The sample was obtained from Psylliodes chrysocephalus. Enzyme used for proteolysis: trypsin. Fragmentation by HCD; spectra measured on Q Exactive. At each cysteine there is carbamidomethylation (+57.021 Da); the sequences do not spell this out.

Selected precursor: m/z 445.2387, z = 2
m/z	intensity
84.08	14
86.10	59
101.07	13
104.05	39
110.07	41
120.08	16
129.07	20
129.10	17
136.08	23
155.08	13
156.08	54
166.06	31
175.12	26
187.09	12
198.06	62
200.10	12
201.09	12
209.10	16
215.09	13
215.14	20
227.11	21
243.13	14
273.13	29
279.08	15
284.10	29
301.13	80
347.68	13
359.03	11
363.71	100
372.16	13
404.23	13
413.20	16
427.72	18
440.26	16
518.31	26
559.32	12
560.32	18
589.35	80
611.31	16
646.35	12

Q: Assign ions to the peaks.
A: 175.12 is y1 +R, 518.31 is y4 +VLM, 589.35 is y5 +A, 363.71 is y6++ +H, 301.13 is b2 +YH, 372.16 is b3 +A, 227.11 is b4-H2O++, 273.13 is a2, 209.10 is int HA, 86.10 is imm L/I, 104.05 is imm M, 110.07 is imm H, 136.08 is imm Y

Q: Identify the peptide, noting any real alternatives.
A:
  YHAVLMR | high, 95%

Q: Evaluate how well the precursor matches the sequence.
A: Taking 445.2393 as the calculated m/z, the error equals -1.3 ppm.

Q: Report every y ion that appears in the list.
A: y1, y4, y5 and y6.

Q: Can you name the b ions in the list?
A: b2 and b3.